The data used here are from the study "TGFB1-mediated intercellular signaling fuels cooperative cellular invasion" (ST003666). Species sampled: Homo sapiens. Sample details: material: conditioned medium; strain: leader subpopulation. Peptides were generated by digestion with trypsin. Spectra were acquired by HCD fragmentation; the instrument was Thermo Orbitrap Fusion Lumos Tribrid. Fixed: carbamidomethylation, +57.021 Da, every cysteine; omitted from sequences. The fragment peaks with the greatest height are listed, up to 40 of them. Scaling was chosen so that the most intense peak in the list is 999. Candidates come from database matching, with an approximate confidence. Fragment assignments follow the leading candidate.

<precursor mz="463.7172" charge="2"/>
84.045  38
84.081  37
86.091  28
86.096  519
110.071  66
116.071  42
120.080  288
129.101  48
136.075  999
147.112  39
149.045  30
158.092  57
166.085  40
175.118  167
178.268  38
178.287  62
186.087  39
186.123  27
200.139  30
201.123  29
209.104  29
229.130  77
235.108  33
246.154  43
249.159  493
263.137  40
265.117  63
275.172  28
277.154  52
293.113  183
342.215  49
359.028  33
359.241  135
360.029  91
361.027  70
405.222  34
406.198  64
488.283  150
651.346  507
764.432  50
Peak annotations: none made
Ranking: no peptide assigned
Precursor neutral mass: 925.420 Da